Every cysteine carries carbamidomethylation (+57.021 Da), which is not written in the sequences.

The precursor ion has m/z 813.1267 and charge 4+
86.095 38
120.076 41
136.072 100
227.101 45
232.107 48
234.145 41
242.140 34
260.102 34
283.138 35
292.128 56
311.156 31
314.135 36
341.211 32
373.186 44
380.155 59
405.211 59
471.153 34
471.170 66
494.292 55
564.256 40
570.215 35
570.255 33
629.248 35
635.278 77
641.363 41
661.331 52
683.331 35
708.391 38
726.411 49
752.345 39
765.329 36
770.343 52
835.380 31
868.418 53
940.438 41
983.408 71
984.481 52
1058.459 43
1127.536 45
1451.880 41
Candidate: FYCVLSPEASEDDLNRLDSVACDVLFSK, probability 90%
Modified residues: only the fixed ones | Formula: C141H217N35O49S2 | Calculated monoisotopic mass: 3248.5006 Da | Species: Homo sapiens | Order not shown by the fragments: F1-C3, V4-L5, P7-E8, A9-A21, D23-V24, L25-F26, S27-K28
Peak annotations:
86.095 38 immonium L/I
120.076 41 ?
136.072 100 ?
227.101 45 ?
232.107 48 ?
234.145 41 y2
242.140 34 ?
260.102 34 ?
283.138 35 ?
292.128 56 ?
311.156 31 ?
314.135 36 SPE internal
341.211 32 ?
373.186 44 ?
380.155 59 ?
405.211 59 ?
471.153 34 ?
471.170 66 b3
494.292 55 y4
564.256 40 ?
570.215 35 ?
570.255 33 ?
629.248 35 ?
635.278 77 ?
641.363 41 ?
661.331 52 ?
683.331 35 b5
708.391 38 y6
726.411 49 ?
752.345 39 b6-18
765.329 36 ?
770.343 52 b6
835.380 31 ?
868.418 53 y7
940.438 41 ?
983.408 71 ?
984.481 52 ?
1058.459 43 ?
1127.536 45 y20^2
1451.880 41 ?

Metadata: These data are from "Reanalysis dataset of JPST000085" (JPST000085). The sample was sourced from Homo sapiens. Experimental condition: strain: 585A1 induced pluripotent stem cell line; material: cells. Cleavage enzyme: trypsin. Instrument = TripleTOF 5600.